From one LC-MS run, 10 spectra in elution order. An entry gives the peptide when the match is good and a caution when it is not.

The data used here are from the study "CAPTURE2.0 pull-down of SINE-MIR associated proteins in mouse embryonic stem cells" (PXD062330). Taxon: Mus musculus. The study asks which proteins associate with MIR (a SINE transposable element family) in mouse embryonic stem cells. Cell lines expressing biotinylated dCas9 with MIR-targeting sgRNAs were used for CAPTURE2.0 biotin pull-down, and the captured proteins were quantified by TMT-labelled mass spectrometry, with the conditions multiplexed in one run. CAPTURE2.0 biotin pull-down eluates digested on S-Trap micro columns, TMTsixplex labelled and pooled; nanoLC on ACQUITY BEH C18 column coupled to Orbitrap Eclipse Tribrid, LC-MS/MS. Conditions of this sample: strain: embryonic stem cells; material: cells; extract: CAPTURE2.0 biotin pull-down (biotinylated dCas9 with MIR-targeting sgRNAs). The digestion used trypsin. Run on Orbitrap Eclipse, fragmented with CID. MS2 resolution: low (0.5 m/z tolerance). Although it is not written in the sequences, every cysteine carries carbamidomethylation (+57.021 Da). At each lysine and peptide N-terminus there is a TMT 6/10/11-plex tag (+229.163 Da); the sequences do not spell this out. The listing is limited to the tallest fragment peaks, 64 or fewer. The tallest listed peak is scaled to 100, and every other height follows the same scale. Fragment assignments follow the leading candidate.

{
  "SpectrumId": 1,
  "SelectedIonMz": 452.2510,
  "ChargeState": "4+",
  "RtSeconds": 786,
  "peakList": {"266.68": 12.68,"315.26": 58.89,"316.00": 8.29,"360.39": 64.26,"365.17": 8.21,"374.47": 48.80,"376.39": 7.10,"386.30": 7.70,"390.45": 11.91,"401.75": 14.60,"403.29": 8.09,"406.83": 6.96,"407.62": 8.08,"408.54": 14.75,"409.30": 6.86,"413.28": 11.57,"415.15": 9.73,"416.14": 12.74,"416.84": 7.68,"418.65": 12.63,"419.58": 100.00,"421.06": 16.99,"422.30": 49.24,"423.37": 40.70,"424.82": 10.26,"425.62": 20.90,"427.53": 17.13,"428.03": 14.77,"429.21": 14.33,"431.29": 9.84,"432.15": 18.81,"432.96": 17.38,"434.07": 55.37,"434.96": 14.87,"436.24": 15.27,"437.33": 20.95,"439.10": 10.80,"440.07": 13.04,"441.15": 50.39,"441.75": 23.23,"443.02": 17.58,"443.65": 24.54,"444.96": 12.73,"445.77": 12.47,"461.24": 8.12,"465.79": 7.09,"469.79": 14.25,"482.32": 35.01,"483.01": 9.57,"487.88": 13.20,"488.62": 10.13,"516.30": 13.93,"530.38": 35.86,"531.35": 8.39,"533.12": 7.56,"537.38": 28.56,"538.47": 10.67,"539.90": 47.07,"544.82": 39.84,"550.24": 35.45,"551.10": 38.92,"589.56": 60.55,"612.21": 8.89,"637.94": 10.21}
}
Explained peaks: y7^3+ = 360.39, y8^2+ = 589.56, b3^2+ = 315.26, b5^2+ = 422.30, y7^2+ = 539.90, b10^3+ = 544.82, b7^2+ = 530.38, y6^2+ = 482.32, b9^2+ or y9-H2O^2+ = 637.94, b1 = 386.30, b6^2+ = 465.79
Suggested sequence: RQDVDSESQKR [very strong]
Modifications: only the fixed ones | Calculated mass: 1804.9797 Da | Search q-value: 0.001 | Organism: Mus musculus

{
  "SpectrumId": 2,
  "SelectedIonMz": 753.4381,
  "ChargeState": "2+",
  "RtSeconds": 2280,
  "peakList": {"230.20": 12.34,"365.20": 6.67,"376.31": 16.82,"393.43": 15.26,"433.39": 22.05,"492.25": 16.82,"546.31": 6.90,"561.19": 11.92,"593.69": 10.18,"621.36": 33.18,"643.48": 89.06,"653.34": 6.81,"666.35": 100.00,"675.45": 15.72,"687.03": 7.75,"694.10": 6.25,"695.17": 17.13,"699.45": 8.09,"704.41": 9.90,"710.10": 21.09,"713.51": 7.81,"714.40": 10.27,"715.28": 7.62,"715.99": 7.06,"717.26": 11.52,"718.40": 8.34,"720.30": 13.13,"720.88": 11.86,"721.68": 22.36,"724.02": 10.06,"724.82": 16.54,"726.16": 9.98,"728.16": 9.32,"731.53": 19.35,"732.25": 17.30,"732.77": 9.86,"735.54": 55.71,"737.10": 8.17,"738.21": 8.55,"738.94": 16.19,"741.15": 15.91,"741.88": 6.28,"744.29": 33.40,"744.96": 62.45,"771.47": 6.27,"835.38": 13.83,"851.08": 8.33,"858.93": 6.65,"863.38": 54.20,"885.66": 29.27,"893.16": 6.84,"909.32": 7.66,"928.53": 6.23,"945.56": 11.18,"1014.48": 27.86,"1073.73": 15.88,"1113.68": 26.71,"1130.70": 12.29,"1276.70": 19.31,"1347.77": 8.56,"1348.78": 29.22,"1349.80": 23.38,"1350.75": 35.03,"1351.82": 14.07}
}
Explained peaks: y4 = 643.48, b4 = 735.54, b5 = 863.38, p-H2O^2+ = 744.29, b3 = 621.36, y6 = 885.66, y7 = 1014.48, y8 = 1113.68, y2 = 433.39, y1 = 376.31, b2 = 492.25, b7 = 1073.73, b1 = 393.43, b8 = 1130.70, b4-H2O = 717.26, y3 = 546.31, a1 = 365.20, y5 = 771.47
Suggested sequence: YVENQPLGK [very strong]
Modifications: only the fixed ones | Calculated mass: 1504.8655 Da | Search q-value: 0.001 | Organism: Mus musculus

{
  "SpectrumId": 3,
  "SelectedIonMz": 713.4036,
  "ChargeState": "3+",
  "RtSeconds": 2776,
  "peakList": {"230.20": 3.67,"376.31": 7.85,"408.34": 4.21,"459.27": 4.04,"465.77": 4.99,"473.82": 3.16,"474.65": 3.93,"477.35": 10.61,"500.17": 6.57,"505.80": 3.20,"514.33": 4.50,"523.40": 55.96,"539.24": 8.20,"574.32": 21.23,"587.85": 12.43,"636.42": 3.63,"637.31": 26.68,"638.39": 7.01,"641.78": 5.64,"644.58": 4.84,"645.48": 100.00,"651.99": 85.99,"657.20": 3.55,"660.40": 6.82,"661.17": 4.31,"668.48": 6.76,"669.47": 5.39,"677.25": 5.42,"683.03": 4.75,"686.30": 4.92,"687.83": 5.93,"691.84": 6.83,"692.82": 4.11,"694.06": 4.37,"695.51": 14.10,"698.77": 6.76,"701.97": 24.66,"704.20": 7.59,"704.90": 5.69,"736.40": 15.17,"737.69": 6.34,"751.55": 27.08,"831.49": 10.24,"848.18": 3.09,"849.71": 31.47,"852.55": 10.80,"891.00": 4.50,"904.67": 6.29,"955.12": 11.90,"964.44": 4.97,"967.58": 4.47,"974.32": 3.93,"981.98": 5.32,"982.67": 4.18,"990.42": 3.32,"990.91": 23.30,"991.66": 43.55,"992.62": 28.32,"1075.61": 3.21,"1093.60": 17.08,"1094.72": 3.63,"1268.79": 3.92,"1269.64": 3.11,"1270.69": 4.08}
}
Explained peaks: b7^2+ = 645.48, b5^2+ = 523.40, y5 = 849.71, b9^2+ = 751.55, y3 = 637.31, b8^2+ = 701.97, y7 = 1093.60, y4 = 736.40, b6^2+ = 587.85, y2 = 477.35, b10^2+ or y5-H2O = 831.49, y1 = 376.31, y3 isotope = 638.39, y11^2+ = 904.67, y2-H2O = 459.27, y7 isotope = 1094.72, y7-H2O = 1075.61, y10^2+ = 848.18
Suggested sequence: TLKEDEDIVCTK [very strong]
Modifications: only the fixed ones | Calculated mass: 2137.1909 Da | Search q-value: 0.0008 | Organism: Mus musculus

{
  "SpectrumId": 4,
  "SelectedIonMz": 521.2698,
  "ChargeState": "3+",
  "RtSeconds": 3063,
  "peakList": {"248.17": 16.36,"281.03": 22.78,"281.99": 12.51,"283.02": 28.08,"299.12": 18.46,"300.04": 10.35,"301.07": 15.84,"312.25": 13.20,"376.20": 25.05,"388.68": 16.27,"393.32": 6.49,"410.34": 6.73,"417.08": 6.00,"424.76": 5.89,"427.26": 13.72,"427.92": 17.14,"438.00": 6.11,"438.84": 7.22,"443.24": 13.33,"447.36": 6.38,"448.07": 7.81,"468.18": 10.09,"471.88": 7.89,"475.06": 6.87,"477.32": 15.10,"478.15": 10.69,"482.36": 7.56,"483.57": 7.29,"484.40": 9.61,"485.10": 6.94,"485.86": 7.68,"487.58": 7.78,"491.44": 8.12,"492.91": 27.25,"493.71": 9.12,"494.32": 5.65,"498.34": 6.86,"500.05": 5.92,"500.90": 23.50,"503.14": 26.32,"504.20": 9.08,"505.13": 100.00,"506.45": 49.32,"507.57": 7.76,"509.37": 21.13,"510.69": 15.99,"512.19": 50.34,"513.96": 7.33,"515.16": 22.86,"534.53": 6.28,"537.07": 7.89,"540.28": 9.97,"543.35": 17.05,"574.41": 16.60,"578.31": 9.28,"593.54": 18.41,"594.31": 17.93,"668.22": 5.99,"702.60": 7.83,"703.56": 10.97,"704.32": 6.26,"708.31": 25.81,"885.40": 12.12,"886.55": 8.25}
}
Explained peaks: b6^2+ = 512.19, b2 = 506.45, b4 = 708.31, b3 = 593.54, y6^2+ = 427.92, y3 = 427.26, y2 = 312.25, y4 = 540.28, b2 isotope = 507.57, b5-H2O^2+ = 438.84, y3-NH3 = 410.34, b1 = 393.32
Suggested sequence: YLSDWQLDHR [very strong]
Modifications: only the fixed ones | Calculated mass: 1560.7888 Da | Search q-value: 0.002 | Organism: Mus musculus

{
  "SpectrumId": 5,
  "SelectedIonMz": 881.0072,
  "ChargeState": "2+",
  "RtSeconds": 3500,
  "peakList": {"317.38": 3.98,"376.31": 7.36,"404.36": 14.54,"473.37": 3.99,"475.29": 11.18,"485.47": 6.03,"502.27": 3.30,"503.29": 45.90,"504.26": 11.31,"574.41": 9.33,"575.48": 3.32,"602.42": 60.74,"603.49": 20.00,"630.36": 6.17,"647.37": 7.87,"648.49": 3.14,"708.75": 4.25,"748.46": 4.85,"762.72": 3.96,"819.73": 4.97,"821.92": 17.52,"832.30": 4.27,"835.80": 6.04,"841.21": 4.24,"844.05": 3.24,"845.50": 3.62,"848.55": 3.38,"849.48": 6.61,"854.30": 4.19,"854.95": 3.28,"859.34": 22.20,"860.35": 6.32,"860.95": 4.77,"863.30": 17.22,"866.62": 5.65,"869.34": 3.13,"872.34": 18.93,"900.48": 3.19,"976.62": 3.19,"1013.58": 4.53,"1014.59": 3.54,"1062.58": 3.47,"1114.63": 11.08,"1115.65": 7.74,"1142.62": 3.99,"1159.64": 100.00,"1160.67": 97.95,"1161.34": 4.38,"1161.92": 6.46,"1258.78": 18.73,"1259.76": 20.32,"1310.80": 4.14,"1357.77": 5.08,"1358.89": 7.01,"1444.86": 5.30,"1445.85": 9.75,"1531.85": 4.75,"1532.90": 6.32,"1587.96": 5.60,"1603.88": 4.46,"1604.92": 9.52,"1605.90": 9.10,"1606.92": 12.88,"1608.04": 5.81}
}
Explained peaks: y11 = 1159.64, b4 = 602.42, b3 = 503.29, b4 isotope = 603.49, p-H2O^2+ = 872.34, y12 = 1258.78, b2 = 404.36, b3 isotope = 504.26, a3 = 475.29, b10 = 1114.63, a13 = 1445.85, a4 = 574.41, y5 = 647.37, b10 isotope = 1115.65, a2 = 376.31, y5-NH3 = 630.36, y14 = 1444.86, y13 = 1357.77, y6 = 748.46, b9 = 1013.58, b12 = 1310.80, y11-NH3 = 1142.62, b9 isotope = 1014.59, y10 = 1062.58, y5 isotope = 648.49
Suggested sequence: SSVVPSGGLTPVYIR [very strong]
Modifications: only the fixed ones | Calculated mass: 1760.0035 Da | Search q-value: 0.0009 | Organism: Mus musculus

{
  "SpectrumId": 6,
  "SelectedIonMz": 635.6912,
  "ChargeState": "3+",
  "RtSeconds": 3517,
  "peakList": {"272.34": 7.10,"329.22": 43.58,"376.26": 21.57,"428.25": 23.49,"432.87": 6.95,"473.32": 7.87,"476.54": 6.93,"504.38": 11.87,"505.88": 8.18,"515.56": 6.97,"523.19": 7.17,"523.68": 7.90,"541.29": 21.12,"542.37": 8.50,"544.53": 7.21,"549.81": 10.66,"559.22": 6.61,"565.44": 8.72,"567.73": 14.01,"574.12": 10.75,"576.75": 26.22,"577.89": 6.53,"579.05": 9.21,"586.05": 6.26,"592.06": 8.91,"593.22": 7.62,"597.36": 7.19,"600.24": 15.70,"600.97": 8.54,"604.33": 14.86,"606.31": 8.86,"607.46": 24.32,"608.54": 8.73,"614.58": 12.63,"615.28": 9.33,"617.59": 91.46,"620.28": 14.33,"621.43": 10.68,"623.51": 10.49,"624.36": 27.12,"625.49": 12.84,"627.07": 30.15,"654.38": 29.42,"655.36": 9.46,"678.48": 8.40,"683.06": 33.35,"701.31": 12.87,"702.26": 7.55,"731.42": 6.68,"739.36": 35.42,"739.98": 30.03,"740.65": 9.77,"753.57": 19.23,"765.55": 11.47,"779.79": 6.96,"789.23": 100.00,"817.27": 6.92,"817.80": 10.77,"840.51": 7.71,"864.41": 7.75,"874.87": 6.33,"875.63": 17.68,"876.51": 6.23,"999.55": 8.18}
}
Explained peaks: b13^2+ = 789.23, b10-H2O^2+ = 617.59, y3 = 329.22, b12^2+ = 739.36, b11^2+ = 683.06, y6 = 654.38, b9^2+ = 576.75, y4 = 428.25, y5 = 541.29, y7 = 753.57, b9-H2O^2+ = 567.73, y12^2+ = 614.58, y6 isotope = 655.36, y5 isotope = 542.37, b4 = 678.48, b6 = 864.41, y8 = 840.51, y11^2+ = 586.05
Suggested sequence: TAIYGESNSVLIVGPR [very strong]
Modifications: only the fixed ones | Calculated mass: 1904.0570 Da | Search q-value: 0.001

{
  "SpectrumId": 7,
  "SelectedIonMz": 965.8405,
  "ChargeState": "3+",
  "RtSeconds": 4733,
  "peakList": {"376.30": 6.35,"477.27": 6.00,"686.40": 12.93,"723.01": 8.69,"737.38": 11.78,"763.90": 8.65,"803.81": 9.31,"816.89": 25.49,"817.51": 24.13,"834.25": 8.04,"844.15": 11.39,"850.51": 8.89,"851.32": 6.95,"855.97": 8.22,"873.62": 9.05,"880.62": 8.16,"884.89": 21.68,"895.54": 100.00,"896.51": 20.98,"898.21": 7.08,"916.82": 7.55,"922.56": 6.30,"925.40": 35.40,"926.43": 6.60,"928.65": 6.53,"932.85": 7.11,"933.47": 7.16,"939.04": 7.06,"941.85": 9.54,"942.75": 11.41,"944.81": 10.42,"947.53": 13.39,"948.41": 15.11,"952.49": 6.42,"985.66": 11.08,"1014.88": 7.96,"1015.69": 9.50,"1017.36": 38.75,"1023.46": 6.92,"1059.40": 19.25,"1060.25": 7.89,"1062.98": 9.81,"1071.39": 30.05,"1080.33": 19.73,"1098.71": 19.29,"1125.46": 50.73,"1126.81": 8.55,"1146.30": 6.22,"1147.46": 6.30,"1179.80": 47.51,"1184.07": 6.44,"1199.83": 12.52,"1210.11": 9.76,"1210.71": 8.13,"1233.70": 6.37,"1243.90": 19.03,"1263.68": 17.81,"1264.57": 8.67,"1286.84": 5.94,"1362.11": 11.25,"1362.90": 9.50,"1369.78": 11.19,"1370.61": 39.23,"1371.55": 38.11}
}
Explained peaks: b10^2+ = 816.89, b14^2+ = 1080.33, y8 = 1263.68, y4 = 737.38, y13^2+ = 1062.98, b16^2+ = 1210.11, b12^2+ = 941.85, y5 = 850.51, y8 isotope = 1264.57, b13^2+ = 1023.46, y15^2+ = 1184.07, y1 = 376.30, y2 = 477.27
Suggested sequence: ATQLEQMKEDYSYIMETK [very strong]
Modifications: only the fixed ones | Calculated mass: 2894.5014 Da | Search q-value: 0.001 | Organism: Mus musculus

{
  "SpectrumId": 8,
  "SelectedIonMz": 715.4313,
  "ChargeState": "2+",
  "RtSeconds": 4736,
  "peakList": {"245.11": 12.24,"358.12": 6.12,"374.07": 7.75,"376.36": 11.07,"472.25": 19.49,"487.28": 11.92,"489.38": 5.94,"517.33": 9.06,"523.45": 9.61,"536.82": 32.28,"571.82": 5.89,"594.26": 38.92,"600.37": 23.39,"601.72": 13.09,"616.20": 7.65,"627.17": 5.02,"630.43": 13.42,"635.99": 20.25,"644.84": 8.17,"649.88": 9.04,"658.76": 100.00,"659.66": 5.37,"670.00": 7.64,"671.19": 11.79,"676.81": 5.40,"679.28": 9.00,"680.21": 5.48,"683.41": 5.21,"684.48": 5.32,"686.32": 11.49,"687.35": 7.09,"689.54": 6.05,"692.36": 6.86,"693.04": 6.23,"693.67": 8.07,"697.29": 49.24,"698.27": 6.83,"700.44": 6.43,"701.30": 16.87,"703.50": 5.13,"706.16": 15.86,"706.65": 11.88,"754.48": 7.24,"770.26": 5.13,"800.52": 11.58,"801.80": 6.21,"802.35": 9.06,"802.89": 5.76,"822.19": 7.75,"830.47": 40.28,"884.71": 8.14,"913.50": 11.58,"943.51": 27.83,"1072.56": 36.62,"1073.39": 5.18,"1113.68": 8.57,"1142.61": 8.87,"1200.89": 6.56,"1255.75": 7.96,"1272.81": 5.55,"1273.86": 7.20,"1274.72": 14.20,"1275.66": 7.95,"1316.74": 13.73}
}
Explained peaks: b6 = 830.47, b7 = 943.51, y5 = 600.37, b5 = 701.30, b4 = 630.43, y4 = 487.28, p-H2O^2+ = 706.65, y7 = 800.52, y8 = 913.50, a2 = 376.36, b3 = 517.33, b9 = 1142.61, y10 = 1113.68, b10 = 1255.75, a3 = 489.38, b5-H2O = 683.41
Suggested sequence: SSLLAEIQALR [very strong]
Modifications: only the fixed ones | Calculated mass: 1428.8503 Da | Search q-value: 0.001 | Organism: Mus musculus

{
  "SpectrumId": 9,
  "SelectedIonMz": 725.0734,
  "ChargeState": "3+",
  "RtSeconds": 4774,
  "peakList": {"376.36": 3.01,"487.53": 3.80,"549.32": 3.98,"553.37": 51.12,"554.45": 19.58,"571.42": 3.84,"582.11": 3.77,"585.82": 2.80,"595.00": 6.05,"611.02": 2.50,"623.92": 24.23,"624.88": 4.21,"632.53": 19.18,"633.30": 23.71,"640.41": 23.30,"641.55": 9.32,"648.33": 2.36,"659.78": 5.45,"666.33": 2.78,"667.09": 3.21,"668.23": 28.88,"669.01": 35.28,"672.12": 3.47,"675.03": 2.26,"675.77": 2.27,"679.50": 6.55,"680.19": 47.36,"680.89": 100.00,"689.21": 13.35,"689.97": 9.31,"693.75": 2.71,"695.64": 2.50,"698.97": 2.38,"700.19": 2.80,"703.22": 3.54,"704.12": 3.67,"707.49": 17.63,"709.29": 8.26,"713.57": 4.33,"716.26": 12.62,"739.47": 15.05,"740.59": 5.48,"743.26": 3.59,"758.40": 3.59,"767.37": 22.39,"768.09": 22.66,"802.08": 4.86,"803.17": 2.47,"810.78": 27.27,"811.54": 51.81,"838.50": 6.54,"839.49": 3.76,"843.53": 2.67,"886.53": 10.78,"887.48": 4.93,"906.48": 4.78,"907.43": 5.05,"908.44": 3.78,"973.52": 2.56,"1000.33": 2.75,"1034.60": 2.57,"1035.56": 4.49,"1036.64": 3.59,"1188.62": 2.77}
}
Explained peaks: y5 = 553.37, b10^2+ = 668.23, b13^2+ = 810.78, y6 = 640.41, b12^2+ = 767.37, y5 isotope = 554.45, y7 = 739.47, b6 = 886.53, y6 isotope = 641.55, y8 = 838.50, y7 isotope = 740.59, b6 isotope = 887.48, b3 = 571.42, y8 isotope = 839.49, b9 = 1188.62, b7 = 973.52
Suggested sequence: ELVSDLSSQFVVSPPALR [moderate]; ELVSDISSQFVVSPPALR [very weak]
Leucine and isoleucine cannot be told apart here.

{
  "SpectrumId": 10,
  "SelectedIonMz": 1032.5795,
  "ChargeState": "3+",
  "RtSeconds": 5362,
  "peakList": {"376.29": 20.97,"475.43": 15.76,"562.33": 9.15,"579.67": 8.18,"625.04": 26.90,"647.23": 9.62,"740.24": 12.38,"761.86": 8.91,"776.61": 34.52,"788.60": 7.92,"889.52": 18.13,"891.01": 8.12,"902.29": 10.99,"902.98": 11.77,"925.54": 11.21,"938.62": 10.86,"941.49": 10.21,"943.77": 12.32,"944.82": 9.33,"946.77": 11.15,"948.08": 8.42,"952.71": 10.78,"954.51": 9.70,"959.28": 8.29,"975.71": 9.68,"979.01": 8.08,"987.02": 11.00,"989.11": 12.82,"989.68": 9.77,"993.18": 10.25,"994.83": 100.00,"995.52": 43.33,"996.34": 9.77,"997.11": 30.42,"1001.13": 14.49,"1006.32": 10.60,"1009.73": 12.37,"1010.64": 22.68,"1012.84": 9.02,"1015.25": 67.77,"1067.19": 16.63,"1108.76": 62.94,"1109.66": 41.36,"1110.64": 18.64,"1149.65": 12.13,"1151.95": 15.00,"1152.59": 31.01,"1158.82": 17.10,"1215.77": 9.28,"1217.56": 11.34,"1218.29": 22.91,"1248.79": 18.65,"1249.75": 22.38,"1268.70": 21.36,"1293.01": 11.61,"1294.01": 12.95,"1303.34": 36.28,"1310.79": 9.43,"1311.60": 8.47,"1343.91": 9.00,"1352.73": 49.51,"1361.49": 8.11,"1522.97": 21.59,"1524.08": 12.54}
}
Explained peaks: y16^2+ = 994.83, b8 = 1108.76, b8 isotope = 1109.66, b22^2+ = 1303.34, y9^2+ = 625.04, y1 = 376.29, y9 = 1248.79, y8 = 1151.95, b7 = 1009.73, y14^2+ = 902.98, b10 = 1293.01
Suggested sequence: IPLDELVVPSPDFPVPSPYLLSDK [strong]
Modifications: only the fixed ones | Calculated mass: 3094.7248 Da | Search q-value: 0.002 | Organism: Mus musculus